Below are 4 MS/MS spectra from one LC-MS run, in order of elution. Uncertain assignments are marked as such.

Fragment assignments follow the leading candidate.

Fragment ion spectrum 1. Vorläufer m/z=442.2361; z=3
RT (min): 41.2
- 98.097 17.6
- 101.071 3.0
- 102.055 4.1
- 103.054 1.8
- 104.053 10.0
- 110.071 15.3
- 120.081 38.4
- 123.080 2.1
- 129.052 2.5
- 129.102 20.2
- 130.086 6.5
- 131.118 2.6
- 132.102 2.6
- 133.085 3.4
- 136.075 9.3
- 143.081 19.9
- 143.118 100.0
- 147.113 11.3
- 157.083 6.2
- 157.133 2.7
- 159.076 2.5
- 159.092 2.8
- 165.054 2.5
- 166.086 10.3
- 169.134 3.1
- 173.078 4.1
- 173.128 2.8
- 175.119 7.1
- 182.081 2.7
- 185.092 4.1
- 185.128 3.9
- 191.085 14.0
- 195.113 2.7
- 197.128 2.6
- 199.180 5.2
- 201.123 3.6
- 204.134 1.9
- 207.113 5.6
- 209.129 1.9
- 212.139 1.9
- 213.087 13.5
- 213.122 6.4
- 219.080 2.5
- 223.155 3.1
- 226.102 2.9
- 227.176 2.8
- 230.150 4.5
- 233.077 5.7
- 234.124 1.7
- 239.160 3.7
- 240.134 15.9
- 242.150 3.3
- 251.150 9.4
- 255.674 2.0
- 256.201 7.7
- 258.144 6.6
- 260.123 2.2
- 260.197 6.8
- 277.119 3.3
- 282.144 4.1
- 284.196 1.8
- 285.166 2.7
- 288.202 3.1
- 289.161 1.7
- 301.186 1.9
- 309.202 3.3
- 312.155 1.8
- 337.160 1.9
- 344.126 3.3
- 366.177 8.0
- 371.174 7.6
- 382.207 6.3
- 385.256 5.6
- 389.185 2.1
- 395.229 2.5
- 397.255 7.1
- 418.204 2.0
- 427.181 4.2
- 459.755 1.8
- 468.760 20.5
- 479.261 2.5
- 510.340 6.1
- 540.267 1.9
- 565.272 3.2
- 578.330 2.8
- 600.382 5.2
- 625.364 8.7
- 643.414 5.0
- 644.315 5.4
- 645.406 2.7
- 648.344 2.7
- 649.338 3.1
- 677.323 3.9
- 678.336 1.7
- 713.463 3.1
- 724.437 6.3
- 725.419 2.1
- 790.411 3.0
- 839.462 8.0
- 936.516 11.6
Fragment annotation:
104.053: imm M
110.071: imm H
129.102: y1-H2O
130.086: y1-NH3
143.118: a1
147.113: y1
230.150: a2
240.134: b2-H2O
255.674: y4++
258.144: b2
260.197: y2
312.155: PDV internal
344.126: MPD internal
366.177: DLH internal
371.174: b3-H2O
389.185: b3
397.255: y3
427.181: PDVD internal
459.755: y8-H2O++
468.760: y8++
479.261: DLHI internal
510.340: y4
540.267: PDVDL internal
625.364: y5
677.323: PDVDLH internal
724.437: y6
839.462: y7
936.516: y8
Leading candidate: [Carbamidomethyl]-ISMPDVDLHIK (unlikely, 35%) / [Carbamidomethyl]-ISMPDVDLHLK (unlikely, 35%) / something else (unlikely, 30%)
Mass alone cannot separate the I and L versions.
Measured neutral mass: 1323.686 Da

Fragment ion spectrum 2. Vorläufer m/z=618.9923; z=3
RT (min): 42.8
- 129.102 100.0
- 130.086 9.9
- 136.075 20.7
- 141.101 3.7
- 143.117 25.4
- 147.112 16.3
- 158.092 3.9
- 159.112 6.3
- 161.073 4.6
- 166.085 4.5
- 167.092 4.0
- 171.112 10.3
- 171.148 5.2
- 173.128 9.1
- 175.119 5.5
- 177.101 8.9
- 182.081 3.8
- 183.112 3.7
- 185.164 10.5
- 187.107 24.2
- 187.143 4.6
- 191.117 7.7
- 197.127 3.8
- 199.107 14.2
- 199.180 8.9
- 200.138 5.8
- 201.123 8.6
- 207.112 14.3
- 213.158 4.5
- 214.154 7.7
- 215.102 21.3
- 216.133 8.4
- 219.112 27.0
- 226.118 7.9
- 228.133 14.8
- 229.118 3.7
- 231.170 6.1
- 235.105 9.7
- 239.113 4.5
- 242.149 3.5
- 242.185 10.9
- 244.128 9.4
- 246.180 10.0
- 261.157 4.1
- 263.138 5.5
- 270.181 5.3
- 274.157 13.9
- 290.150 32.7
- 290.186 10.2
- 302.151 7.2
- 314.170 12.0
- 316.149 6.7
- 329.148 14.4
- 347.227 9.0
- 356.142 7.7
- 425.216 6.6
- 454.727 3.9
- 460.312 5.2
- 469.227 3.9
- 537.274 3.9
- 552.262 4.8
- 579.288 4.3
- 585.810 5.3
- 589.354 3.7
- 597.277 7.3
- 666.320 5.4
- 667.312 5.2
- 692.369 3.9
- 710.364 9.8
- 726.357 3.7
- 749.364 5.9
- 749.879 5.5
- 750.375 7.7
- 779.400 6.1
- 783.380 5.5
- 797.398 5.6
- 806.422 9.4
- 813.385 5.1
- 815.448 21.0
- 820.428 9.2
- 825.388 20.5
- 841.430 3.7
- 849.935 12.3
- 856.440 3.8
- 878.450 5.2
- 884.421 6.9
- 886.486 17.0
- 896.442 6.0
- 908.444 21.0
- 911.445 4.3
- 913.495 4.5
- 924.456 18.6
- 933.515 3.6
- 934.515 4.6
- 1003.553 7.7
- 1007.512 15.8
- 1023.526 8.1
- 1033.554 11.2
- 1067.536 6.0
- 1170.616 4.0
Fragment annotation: none made
Leading candidate: no peptide assigned
Measured neutral mass: 1853.955 Da

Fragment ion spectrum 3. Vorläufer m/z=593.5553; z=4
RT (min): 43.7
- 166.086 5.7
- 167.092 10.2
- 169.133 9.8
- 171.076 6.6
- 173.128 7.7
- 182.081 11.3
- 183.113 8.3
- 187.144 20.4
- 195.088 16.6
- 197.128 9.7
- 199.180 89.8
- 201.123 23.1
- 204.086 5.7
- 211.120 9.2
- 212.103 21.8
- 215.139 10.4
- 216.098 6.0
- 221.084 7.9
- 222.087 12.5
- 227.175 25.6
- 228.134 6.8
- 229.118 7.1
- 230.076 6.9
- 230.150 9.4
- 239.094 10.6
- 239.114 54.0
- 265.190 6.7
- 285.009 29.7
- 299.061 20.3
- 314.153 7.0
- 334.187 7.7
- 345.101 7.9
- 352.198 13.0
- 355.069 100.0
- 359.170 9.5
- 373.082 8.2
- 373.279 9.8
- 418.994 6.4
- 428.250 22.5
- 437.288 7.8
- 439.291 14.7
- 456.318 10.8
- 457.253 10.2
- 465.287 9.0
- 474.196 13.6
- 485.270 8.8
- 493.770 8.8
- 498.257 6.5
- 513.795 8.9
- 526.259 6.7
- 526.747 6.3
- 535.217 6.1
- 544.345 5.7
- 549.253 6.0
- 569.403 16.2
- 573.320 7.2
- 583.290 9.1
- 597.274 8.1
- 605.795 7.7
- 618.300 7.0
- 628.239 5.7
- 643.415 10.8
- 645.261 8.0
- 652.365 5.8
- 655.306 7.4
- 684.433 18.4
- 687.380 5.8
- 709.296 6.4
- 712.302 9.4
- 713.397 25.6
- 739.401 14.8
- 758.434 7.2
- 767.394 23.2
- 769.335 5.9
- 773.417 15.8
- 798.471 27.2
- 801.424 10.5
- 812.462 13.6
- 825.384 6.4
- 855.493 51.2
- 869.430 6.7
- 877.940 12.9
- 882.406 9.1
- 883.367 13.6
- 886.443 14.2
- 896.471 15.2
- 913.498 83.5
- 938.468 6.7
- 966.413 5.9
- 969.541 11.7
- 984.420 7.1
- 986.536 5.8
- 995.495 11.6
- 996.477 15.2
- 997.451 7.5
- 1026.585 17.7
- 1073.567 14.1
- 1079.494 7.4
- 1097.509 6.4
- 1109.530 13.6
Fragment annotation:
428.250: y8++
493.770: y9++
544.345: y5
643.415: y6
758.434: y7
855.493: y8
986.536: y9
1073.567: y10
Leading candidate: MPSM[Oxidation]NIQTHKISMPDVGLNLK picked at isotope +1 (possible, 50%) / M[Oxidation]PSMNIQTHKISMPDVGLNLK picked at isotope +1 (unlikely, 30%) / MP[Oxidation]SMNIQTHKISMPDVGLNLK picked at isotope +1 (unlikely, 10%)
These differ only in where the modification sits.
Measured neutral mass: 2370.192 Da (M+1 peak)

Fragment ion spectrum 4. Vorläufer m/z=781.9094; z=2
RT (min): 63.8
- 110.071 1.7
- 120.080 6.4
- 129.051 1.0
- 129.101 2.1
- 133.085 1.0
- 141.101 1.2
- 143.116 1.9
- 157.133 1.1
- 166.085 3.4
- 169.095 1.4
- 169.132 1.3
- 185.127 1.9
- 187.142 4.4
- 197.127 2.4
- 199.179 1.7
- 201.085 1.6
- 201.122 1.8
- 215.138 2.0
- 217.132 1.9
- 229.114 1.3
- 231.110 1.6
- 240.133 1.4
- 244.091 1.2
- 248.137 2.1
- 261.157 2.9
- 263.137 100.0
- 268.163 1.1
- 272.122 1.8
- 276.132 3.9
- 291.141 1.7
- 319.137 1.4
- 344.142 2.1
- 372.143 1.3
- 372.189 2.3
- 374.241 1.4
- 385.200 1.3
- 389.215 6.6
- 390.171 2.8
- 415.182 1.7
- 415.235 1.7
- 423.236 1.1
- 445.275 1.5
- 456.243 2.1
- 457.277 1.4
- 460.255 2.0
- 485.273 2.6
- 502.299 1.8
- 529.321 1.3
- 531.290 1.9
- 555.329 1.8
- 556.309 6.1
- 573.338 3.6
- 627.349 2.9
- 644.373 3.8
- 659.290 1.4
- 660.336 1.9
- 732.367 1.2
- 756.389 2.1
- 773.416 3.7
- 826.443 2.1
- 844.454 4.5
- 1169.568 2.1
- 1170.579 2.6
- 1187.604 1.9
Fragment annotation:
120.080: imm F
157.133: LA-CO internal
166.085: y1
185.127: LA internal
201.085: AE internal
248.137: a2
261.157: FL internal
263.137: y2
272.122: AAE internal
276.132: b2
344.142: IDD internal
372.189: b3-NH3
374.241: FLL internal
389.215: b3
415.182: AIDD internal
445.275: FLLA internal
485.273: b4-NH3
502.299: b4
555.329: b5-H2O
556.309: b5-NH3
573.338: b5
627.349: b6-NH3
644.373: b6
756.389: b7-NH3
773.416: b7
826.443: b8-H2O
844.454: b8
1169.568: b11-H2O
1170.579: b11-H2O 13C
Leading candidate: QFLLAAEAIDDIPF (confident, 99%)
Explained intensity: 75%
Bonds covered: 9 of 13
Measured neutral mass: 1561.804 Da
Specificity: one end was not made by the enzyme

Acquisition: Sample details: material: lung. enzyme=trypsin. Ions fragmented via HCD.